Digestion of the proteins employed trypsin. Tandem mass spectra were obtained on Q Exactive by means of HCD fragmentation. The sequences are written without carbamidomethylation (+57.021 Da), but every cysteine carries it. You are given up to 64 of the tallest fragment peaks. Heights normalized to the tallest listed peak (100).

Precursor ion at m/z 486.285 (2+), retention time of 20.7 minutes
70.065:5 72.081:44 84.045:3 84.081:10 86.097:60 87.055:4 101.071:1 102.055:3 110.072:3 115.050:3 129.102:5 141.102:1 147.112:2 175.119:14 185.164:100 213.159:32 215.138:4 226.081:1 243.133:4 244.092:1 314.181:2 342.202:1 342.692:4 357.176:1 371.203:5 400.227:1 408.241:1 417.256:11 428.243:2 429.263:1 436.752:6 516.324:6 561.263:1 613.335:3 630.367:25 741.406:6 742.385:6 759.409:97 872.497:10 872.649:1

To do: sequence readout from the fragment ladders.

The neutral mass of the precursor (m/z 486.285, 2+) is 970.555 Da.

y series, C-terminal residue first, counted from water plus a proton (19.018):
y1 175.119: +156.101 = R
y(n) 417.256: +242.137 = perhaps E + L/I, or K + N (order unknown)
y(n) 516.324: +99.068 = V
y(n) 630.367: +114.043 = N
y(n) 759.409: +129.042 = E
y(n) 872.497: +113.088 = L/I
From the last y ion up to MH+: 99.07 = V

b series from the N-terminal end, starting value H+ (1.007):
b2 213.159: +212.152 = perhaps L/I + V (order unknown)
b3 342.202: +129.043 = E

What the steps support is VLENV[gap 242.137]R; they leave the rest open. Read L as L or I.

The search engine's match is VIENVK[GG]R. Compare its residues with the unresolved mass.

242.137 Da is K[GG], whose residues add up to 242.138.
Peptide mass: 970.556 Da (calculated).

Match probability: 99%
Fragment annotation: 72.081 (immonium V) | 84.045 (immonium E-H2O) | 86.097 (immonium L/I) | 87.055 (immonium N) | 102.055 (immonium E) | 175.119 (y1+) | 185.164 (a2+) | 213.159 (b2+) | 215.138 (internal-IE-CO) | 226.081 (internal-EN-H2O) | 243.133 (internal-IE) | 244.092 (internal-EN) | 342.202 (b3+) | 357.176 (internal-IEN) | 371.203 (y5-H2O++) | 400.227 (y2-NH3+) | 417.256 (y2+) | 436.752 (y6++) | 516.324 (y3+) | 613.335 (y4-NH3+) | 630.367 (y4+) | 741.406 (y5-H2O+) | 742.385 (y5-NH3+) | 759.409 (y5+) | 872.497 (y6+)